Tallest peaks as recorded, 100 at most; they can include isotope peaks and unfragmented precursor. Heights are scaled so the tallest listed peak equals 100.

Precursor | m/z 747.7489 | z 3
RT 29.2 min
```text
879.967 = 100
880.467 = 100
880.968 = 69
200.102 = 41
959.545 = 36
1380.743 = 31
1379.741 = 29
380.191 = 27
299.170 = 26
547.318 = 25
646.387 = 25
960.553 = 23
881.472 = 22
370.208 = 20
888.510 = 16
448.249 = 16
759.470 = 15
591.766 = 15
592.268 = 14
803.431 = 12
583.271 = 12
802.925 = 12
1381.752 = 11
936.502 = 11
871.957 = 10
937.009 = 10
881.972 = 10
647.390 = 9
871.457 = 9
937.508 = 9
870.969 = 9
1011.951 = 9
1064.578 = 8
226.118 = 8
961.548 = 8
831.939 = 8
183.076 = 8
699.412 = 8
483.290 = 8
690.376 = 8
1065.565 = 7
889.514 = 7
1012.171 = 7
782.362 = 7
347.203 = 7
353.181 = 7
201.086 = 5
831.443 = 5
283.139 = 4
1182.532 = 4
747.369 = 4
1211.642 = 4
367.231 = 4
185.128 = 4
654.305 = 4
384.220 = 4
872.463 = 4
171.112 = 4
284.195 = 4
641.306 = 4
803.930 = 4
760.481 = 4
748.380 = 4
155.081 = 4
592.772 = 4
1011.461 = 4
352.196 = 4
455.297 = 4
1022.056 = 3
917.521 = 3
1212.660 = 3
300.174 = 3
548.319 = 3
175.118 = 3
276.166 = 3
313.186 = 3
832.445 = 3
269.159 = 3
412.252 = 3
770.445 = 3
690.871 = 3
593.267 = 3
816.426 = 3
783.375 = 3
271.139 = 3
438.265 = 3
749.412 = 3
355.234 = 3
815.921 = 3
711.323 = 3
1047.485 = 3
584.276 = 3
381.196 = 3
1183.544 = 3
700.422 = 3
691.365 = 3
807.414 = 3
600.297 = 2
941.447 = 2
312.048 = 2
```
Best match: AQVALPGPQPAFFFAPDRIAK - 90%
Molecular formula: C107H161N27O26 | Calculated monoisotopic mass: 2240.2106 Da | Error: +6.4 ppm | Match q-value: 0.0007 | Source protein: DUF2855 domain-containing protein (CCNA_03186, A0A0H3CCH5) | Species: Caulobacter vibrioides | Measured neutral mass: 2240.225 Da | Order taken from the database: A1-Q2, P8-Q9, P10-A11, P16-K21
Ions assigned:
  155.08 internal-PG
  171.11 internal-VA
  183.08 b2-NH3
  185.13 internal-AL
  200.10 b2
  226.12 internal-PQ
  283.14 internal-GPQ
  284.20 internal-VAL
  299.17 b3
  300.17 b3 M+1
  352.20 b4-H2O
  353.18 b4-NH3
  370.21 b4
  380.19 internal-PGPQ
  381.20 internal-PGPQ M+1
  412.25 internal-QVAL
  455.30 a5
  483.29 b5
  690.38 y12++
  690.87 y12++ M+1
  699.41 y6
  770.45 y7
  802.93 y14++
  803.43 y14++ M+1
  803.93 y14++ M+2
  831.44 y15++
  831.94 y15++ M+1
  832.45 y15++ M+2
  870.97 y16-H2O++
  871.46 y16-NH3++
  871.96 y16-NH3++ M+1
  872.46 y16-NH3++ M+2
  879.97 y16++
  880.47 y16++ M+1
  880.97 y16++ M+2
  881.47 y16++ M+3
  917.52 y8
  936.50 y17++
  937.01 y17++ M+1
  937.51 y17++ M+2
  1064.58 y9
  1211.64 y10
  1379.74 y12
  1380.74 y12 M+1
  1381.75 y12 M+2
Apparently also in the isolation window: APEADVAGATGANGVAELVVTATR/3 at m/z 747.39, with y1 175.12, y2 276.17, y3 347.20, y4 448.25, y5 547.32, b6 583.27, y6 646.39, b7 654.31, b8 711.32, y7 759.47, b9 782.36, y8 888.51, y9 959.55, b14 1182.53

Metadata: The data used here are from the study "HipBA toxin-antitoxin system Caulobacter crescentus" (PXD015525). Material from Caulobacter vibrioides NA1000 was analysed. Sample details: strain: NA1000; material: cells; genotype: wild type; time: exponential phase; medium: PYE; extract: SCX fraction, IMAC phosphopeptide enrichment. Protein cleavage by trypsin. Run on Q Exactive, fragmented with HCD.